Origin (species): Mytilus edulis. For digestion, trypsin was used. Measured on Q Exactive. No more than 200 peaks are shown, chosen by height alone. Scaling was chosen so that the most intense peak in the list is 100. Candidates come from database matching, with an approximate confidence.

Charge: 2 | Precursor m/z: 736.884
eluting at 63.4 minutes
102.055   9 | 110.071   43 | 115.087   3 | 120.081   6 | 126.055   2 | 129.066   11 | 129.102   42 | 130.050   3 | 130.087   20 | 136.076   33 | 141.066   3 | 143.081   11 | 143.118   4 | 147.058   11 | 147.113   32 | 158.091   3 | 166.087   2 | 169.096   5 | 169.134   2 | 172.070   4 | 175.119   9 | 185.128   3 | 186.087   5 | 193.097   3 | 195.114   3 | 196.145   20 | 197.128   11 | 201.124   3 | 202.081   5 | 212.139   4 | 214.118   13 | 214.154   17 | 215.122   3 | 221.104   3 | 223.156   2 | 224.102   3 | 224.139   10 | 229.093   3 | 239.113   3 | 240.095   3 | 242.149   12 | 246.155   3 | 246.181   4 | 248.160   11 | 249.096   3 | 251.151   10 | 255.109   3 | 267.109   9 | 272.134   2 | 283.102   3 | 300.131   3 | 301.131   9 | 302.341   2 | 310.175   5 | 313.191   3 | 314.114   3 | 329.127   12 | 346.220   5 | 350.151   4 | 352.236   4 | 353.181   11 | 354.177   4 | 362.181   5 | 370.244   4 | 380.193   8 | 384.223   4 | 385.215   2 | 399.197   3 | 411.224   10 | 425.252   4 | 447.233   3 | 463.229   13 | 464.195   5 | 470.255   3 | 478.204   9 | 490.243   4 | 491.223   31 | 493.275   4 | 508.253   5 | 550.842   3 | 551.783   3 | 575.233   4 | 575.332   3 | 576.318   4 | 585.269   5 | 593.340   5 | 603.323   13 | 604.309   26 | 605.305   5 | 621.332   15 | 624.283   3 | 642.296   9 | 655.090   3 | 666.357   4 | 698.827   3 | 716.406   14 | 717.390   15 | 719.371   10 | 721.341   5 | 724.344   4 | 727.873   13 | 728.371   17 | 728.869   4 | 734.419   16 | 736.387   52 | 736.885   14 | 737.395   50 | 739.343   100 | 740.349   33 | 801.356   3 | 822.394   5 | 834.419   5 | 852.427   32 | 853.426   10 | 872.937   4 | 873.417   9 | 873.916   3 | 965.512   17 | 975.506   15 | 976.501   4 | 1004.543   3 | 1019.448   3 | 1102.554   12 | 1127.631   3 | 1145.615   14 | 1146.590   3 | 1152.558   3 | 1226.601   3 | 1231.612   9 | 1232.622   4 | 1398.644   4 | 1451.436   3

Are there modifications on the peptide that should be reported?
Yes, the peptide carries propionamide on C9.

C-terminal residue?
Residue: lysine (K).

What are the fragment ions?
147.113  y1
248.160  y2
411.224  y3
585.269  y4
642.296  y5
739.343  y6
852.427  y7
965.512  y8
551.783  y9^2+
1231.612  y10
242.149  b2
508.253  b4
621.332  b5
734.419  b6
129.102  y1-18
130.087  y1-17
624.283  y5-18
834.419  y7-18
224.139  b2-18
353.181  b3-18
490.243  b4-18
491.223  b4-17
603.323  b5-18
604.309  b5-17
716.406  b6-18
717.390  b6-17
214.154  a2
593.340  a5
727.873  precursor-18^2+
728.371  precursor-17^2+
736.885  precursor^2+
223.156  int. HL-28
239.113  int. EH-28
249.096  int. EH-18
251.151  int. HL
267.109  int. EH
329.127  int. PGC(pam)
362.181  int. IEH-18
380.193  int. IEH
493.275  int. IEHL
102.055  immonium E
110.071  immonium H
136.076  immonium Y
728.869  precursor-17^2+ 13C
740.349  y6 13C
853.426  y7 13C
1232.622  y10 13C

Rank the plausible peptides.
QIEHLLPGC(pam)YTK (90%)

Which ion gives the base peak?
The ion y6 gives the peak at m/z 739.343; it corresponds to the last 6 residues (PGCYTK), charge 1+.